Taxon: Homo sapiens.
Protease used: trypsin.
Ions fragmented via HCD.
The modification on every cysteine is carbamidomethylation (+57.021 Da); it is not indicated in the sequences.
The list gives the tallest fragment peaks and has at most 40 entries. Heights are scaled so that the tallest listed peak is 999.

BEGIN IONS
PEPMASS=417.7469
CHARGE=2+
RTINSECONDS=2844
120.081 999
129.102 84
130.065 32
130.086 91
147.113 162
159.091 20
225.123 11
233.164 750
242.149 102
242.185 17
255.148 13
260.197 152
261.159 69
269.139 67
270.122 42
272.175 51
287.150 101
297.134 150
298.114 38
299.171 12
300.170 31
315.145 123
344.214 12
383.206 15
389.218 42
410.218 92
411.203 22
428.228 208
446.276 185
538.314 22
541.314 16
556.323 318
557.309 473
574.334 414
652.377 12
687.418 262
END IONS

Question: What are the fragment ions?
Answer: immonium F 120.081 | y1-H2O 129.102 | y1-NH3 130.086 | y1 147.113 | immonium W 159.091 | a2 233.164 | internal IQ 242.149 | y2-H2O 242.185 | y2 260.197 | b2 261.159 | internal WL-CO 272.175 | internal QW-CO 287.150 | internal WL 300.170 | internal QW 315.145 | y5(2+) 344.214 | b3 389.218 | internal IQW 428.228 | y3 446.276 | internal IQWL 541.314 | y4-H2O 556.323 | y4-NH3 557.309 | y4 574.334 | y5 687.418

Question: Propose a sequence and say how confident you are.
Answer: FIQWLK
Certainty: 0.95

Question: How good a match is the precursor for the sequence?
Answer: The m/z should be 417.7473 in theory, so the error is -0.9 ppm.

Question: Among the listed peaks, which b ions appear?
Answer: b2 and b3.